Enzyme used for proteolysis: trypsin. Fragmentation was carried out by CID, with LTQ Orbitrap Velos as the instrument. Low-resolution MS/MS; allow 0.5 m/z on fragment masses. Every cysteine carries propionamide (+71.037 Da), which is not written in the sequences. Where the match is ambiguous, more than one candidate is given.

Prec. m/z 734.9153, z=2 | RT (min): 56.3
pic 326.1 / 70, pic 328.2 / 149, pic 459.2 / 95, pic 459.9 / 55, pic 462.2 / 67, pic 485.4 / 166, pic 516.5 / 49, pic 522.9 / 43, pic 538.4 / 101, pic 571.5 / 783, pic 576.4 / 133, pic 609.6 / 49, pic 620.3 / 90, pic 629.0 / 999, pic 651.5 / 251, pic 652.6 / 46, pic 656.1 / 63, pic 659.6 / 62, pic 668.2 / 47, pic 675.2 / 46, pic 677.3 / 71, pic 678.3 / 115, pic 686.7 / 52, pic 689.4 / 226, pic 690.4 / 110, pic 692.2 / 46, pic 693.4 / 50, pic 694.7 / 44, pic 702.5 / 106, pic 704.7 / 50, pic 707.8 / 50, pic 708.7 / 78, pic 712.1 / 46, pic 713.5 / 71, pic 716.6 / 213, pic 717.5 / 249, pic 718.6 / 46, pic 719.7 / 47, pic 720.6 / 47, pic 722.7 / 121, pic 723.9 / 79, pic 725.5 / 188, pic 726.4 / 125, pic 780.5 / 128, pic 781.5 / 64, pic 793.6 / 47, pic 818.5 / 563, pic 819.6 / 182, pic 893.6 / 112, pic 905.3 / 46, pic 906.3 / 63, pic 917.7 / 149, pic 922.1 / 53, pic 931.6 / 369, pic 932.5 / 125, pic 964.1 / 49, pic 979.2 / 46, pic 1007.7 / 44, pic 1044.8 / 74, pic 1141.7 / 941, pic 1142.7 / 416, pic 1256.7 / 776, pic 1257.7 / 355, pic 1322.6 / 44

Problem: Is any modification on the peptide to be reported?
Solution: No modifications to list.

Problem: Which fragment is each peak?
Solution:
y5 576.4
y6 +I 689.4
y7 +E 818.5
y8 +I 931.6
y9 +I 1044.8
y9(2+) 522.9
y10 +P 1141.7
y10(2+) 571.5
y11 +D 1256.7
y11(2+) 629.0
y12(2+) +V 678.3
b3 +IVD 328.2
b5 +PI 538.4
b6 +I 651.5
b7 +E 780.5
b8 +I 893.6
b9 +N 1007.7
b6 13C 652.6
y6 13C 690.4
b7 13C 781.5
y7 13C 819.6
y8 13C 932.5
y10 13C 1142.7
y11 13C 1257.7

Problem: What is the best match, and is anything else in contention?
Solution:
1. IVDPIIEINSEVK [99%]

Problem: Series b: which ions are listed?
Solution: b3, b5, b6, b7, b8 and b9.

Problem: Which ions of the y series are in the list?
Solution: y5, y6, y7, y8, y9, y10, y11 and y12.